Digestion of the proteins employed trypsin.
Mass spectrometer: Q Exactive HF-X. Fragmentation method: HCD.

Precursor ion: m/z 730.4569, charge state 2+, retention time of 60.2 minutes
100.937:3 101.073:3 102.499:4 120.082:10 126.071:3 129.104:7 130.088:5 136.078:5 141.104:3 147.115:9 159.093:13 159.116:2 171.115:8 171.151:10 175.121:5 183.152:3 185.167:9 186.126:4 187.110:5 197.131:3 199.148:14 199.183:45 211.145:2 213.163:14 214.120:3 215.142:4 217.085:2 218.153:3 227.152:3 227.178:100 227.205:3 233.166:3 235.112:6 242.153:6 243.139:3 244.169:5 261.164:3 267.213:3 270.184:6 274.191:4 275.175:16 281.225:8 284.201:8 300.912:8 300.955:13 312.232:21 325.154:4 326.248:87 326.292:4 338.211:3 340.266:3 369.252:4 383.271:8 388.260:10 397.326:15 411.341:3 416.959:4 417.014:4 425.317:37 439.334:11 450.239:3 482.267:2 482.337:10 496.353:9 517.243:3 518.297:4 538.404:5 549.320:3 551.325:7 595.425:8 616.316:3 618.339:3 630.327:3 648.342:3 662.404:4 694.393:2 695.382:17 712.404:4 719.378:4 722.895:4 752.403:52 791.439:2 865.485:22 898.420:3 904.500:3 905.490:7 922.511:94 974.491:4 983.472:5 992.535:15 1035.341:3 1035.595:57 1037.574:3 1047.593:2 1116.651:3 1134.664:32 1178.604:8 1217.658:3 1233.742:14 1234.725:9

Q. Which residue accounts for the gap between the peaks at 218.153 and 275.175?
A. Subtraction gives 57.022, which matches the residue mass of glycine (G) (57.021).

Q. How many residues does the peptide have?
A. It contains 15 residues.

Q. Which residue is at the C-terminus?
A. Lysine, symbol K.

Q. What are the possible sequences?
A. ILVVIGIGGSYLGAK
Certainty: near certain, 99%

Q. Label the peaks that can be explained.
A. 147.115 y1, 218.153 y2, 275.175 y3, 388.260 y4, 551.325 y5, 695.382 y7, 752.403 y8, 865.485 y9, 922.511 y10, 1035.595 y11, 518.297 y11++, 1134.664 y12, 1233.742 y13, 227.178 b2, 326.248 b3, 425.317 b4, 538.404 b5, 595.425 b6, 129.104 y1-H2O, 130.088 y1-NH3, 904.500 y10-H2O, 905.490 y10-NH3, 1116.651 y12-H2O, 199.183 a2, 171.151 internal VV-CO, 185.167 internal LV-CO, 199.148 internal VV, 213.163 internal LV, 242.153 internal LGA, 270.184 internal VIG, 312.232 internal LVV, 369.252 internal VVIG, 383.271 internal VIGI, 136.078 Imm-Y
Probable second peptide in the scan: GLLWSNEIFLNR [z=2] - 171.115 b2, 175.121 y1, 284.201 b3, 549.320 y4, 662.404 y5, 992.535 y8, 1178.604 y9